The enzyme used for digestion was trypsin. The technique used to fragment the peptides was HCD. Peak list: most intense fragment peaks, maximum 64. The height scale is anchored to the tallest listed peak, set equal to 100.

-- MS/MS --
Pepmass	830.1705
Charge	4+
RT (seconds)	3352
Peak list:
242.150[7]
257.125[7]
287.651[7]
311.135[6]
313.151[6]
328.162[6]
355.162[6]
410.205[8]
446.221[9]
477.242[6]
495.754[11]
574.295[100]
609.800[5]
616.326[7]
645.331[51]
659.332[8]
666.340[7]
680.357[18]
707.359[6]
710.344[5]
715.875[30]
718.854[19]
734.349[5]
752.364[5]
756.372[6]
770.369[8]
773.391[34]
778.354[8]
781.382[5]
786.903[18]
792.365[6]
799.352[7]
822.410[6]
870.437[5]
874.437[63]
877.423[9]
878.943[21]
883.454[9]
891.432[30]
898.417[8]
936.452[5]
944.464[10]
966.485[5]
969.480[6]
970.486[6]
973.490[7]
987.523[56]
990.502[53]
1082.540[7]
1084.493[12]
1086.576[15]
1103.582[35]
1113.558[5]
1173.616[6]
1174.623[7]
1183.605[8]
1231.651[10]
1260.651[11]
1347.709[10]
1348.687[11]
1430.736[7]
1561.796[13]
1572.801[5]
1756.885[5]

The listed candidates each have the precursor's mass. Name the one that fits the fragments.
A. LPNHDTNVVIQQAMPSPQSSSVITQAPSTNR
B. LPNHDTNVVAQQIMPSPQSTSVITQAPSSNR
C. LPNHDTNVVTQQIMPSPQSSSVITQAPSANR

Answer: A
Series b and y, matched ions: 25 for A, 18 for B and 6 for C.

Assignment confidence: 0.99
Assignments: 477.242: y4, 574.295: y5, 287.651: y5^2, 645.331: y6, 773.391: y7, 874.437: y8, 987.523: y9, 1173.616: y11, 1260.651: y12, 1572.801: y15, 786.903: y15^2, 1756.885: y17, 878.943: y17^2, 944.464: y18^2, 792.365: b7, 891.432: b8, 446.221: b8^2, 990.502: b9, 495.754: b9^2, 1103.582: b10, 1231.651: b11, 616.326: b11^2, 680.357: b12^2, 1430.736: b13, 715.875: b13^2, 756.372: y7-NH3, 970.486: y9-NH3, 870.437: y17-NH3^2, 707.359: b13-NH3^2, 242.150: int. IQ, 257.125: int. QQ, 313.151: int. SPQ, 328.162: int. QQA, 410.205: int. PSPQ, 1174.623: y11 isotope